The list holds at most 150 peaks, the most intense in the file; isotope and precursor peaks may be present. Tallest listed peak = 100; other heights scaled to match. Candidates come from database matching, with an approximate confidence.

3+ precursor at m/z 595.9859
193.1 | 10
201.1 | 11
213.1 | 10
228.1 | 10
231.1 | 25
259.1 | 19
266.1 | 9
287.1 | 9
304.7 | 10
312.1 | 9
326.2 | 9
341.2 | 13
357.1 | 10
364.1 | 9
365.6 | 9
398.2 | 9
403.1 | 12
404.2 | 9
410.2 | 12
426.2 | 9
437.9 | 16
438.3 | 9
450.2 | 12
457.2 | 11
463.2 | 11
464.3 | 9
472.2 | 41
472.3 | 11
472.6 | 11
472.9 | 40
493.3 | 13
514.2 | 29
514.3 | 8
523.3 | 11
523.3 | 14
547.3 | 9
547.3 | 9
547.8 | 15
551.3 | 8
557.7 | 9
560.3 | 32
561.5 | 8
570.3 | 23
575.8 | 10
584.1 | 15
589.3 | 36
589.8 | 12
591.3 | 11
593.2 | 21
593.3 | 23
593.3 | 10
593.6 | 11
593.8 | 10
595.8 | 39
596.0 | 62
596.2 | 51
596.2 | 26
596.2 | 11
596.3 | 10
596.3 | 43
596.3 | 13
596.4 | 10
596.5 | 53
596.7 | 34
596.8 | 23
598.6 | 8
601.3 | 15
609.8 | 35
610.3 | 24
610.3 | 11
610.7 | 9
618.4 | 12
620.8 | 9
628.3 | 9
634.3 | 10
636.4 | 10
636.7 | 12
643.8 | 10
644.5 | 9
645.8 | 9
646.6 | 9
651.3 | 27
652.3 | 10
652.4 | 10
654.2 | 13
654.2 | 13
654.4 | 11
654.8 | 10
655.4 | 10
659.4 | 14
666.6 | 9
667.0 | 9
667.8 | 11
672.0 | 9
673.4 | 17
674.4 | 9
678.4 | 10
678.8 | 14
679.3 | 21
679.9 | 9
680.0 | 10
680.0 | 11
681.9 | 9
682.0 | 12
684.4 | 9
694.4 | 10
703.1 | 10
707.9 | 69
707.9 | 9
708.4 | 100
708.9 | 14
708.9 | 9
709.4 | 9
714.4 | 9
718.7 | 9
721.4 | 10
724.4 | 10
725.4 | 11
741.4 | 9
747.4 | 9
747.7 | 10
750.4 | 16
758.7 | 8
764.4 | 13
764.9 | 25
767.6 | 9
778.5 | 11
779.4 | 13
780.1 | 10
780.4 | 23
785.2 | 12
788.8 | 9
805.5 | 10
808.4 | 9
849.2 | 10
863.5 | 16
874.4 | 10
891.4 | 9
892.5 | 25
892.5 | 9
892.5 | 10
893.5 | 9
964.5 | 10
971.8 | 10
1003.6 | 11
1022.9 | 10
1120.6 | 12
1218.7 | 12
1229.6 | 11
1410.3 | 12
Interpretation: EELPVVNLLQHGYFK - 99%
Modifications: none; Calculated mass: 1784.9461 Da; Mass error: -5.7 ppm; Cleavages seen: 10 of 14; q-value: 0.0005; From protein: 60S large subunit ribosomal protein uL15 variant 1 (A0A7L5NXZ9); Location: 101-115; Precursor neutral mass: 1784.936 Da
Matched peaks: 708.4 [y12 2+], 472.2 [y12 3+], 609.8 [y10 2+], 560.3 [y9 2+], 514.2 [y4], 651.3 [y5], 892.5 [y7], 231.1 [a2], 259.1 [b2], 659.4 [y11 2+], 779.4 [y6], 1218.7 [y10], 457.2 [y3], 652.3 [y5 M+1]

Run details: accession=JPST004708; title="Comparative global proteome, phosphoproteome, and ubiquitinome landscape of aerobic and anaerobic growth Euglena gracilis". Sample source (organism): Euglena gracilis. The sample: strain: NIES-48; material: cells; treatment: anaerobic (sealed, dark, no shaking, 2 days); medium: nitrogen-free modified Cramer-Myers medium pH 3.5; extract: K-epsilon-GG ubiquitin remnant peptide enrichment; method: timsTOF HT, 60 min gradient, DDA. The protease here was trypsin. MS2 resolution: low (0.5 m/z tolerance).